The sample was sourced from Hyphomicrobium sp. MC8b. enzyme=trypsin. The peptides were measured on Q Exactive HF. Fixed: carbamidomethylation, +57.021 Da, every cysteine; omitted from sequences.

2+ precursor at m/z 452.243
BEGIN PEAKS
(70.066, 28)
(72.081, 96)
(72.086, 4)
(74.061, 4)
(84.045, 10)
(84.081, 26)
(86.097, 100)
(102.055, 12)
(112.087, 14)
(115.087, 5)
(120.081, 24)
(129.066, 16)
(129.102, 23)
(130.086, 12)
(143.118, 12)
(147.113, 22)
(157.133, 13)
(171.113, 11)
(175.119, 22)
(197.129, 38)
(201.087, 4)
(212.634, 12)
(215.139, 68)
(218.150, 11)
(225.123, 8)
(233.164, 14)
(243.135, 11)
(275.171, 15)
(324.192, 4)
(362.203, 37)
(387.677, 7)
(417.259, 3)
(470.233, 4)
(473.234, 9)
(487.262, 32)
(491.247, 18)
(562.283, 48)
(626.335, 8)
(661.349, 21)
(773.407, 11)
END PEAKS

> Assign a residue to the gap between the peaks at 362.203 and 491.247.
The gap equals 129.044 and corresponds to glutamate (E), which has a residue mass of 129.043.

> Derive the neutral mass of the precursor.
From (m/z − 1.00728) × 2 we get 902.471 Da.

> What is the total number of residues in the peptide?
9 amino acid residues.

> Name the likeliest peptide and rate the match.
EIVAESGAK
Confidence: confident, 99%

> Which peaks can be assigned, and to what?
| m/z | ion |
|---|---|
| 147.113 | y1 |
| 218.150 | y2 |
| 275.171 | y3 |
| 362.203 | y4 |
| 491.247 | y5 |
| 562.283 | y6 |
| 661.349 | y7 |
| 243.135 | b2 |
| 129.102 | y1-H2O |
| 130.086 | y1-NH3 |
| 473.234 | y5-H2O |
| 225.123 | b2-H2O |
| 324.192 | b3-H2O |
| 102.055 | a1 |
| 215.139 | a2 |
| 129.066 | int. GA |
| 143.118 | int. VA-CO |
| 171.113 | int. VA |
| 201.087 | int. AE |
| 72.081 | imm. V |
| 84.045 | imm. E-H2O |
| 84.081 | imm. K-NH3 |
| 86.097 | imm. L/I |

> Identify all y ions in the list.
y1, y2, y3, y4, y5, y6 and y7.

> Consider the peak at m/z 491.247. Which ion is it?
Peak m/z 491.247 -> y5: the last 5 residues (ESGAK), charge 1+.

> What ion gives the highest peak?
The peak at m/z 86.097 comes from imm. L/I, that is, the immonium ion of leucine or isoleucine.

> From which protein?
Polyribonucleotide nucleotidyltransferase (pnp, A0A1I7NTK7, Hyphomicrobium facile), residues 578 to 586 (not unique: other genes encoding it, 1).